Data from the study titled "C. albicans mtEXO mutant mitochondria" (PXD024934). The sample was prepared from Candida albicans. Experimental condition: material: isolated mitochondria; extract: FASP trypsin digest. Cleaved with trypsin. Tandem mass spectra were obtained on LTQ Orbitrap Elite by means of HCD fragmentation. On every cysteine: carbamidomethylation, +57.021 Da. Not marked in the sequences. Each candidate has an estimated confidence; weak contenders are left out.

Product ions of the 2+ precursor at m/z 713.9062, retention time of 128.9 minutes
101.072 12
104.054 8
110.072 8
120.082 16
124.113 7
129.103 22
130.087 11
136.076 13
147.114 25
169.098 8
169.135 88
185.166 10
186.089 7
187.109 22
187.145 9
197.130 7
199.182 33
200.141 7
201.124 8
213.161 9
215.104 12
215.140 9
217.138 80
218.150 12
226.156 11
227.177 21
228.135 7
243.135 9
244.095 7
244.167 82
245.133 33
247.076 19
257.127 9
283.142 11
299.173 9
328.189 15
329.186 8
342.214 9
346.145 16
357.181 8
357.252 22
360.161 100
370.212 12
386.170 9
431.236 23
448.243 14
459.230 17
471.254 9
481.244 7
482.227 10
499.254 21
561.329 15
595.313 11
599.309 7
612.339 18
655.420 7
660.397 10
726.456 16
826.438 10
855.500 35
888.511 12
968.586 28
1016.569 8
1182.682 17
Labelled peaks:
ion	m/z
y1+ +K	147.114
y2+ +P	244.167
y3+ +L	357.252
y6+ +ANI	655.420
y7+ +A	726.456
y8+ +E	855.500
y9+ +I	968.586
y11+ +DV	1182.682
b2+ +LM	245.133
b3+ +D	360.161
b4+ +V	459.230
y1-H2O+	129.103
y1-NH3+	130.087
y2-H2O+	226.156
a2+	217.138
a4+	431.236
int(VI-CO)	185.166
int(AN)	186.089
int(DV-CO)	187.109
int(NI-CO)	200.141
int(VI)	213.161
int(DV)	215.104
int(IE-CO)	215.140
int(NI)	228.135
int(IE)	243.135
int(MD)	247.076
int(AAN)	257.127
int(ANI)	299.173
int(DVI)	328.189
int(MDV)	346.145
int(AANI)	370.212
int(EAAN)	386.170
Imm-M	104.054
Call: LMDVIEAANILPK
Match confidence: very high, 99%
PTMs: none
Calculated monoisotopic mass: 1425.7901 Da
Precursor mass error: +5.4 ppm
Share of listed intensity explained: 62%
Bonds covered: 9 of 12
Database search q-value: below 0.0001
Organism: Candida albicans
Precursor neutral mass: 1425.798 Da
Likely also present: LLEDPANSATLQDLVLTEAK, 3+, precursor 714.38. Ions: y2+ 218.150, b2+ 227.177, y4+ 448.243, y5+ 561.329, y6+ 660.397, y8+ 888.511, y9+ 1016.569